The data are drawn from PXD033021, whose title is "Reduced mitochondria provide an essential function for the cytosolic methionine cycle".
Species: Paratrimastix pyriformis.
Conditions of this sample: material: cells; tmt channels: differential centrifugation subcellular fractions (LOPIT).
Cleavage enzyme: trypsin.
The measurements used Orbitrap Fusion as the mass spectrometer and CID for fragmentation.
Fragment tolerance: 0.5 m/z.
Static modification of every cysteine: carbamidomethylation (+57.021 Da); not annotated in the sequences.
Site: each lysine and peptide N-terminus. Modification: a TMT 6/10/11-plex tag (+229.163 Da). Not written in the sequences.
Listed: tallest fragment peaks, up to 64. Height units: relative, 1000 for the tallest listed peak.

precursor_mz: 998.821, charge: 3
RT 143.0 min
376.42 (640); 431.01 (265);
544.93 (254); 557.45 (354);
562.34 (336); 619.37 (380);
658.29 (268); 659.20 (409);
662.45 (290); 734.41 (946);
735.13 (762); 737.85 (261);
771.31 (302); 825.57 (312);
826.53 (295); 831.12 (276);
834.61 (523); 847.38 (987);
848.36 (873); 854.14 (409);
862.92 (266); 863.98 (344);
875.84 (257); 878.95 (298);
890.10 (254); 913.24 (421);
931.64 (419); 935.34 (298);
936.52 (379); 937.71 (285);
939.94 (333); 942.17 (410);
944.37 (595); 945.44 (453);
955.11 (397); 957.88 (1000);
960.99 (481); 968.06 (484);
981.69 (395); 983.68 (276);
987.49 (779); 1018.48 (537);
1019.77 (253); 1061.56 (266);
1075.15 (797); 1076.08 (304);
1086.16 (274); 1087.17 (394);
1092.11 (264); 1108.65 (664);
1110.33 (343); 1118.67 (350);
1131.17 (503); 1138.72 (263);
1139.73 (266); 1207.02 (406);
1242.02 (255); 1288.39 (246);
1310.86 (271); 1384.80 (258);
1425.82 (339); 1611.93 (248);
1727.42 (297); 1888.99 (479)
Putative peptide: DLAELGECSYDQGGYFIIN[Deamidated]GGEK
Confidence: 99%
Mods: deamidation on N19; Chemical formula: C126[13C]8H202N28[15N]2O45S; Calculated monoisotopic mass: 2993.4370 Da; Cleavages seen: 12 of 22; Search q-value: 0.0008; Taxon: Paratrimastix pyriformis
Peaks accounted for:
ion	m/z
y1	376.42
y3	562.34
y4	619.37
b4	658.29
y5	734.41
b13-H2O^2	825.57
b13^2	834.61
y6	847.38
b14-H2O^2	854.14
b14^2	862.92
y15^2	939.94
b15^2	944.37
y16^2	1019.77
b18^2	1131.17
y11	1384.80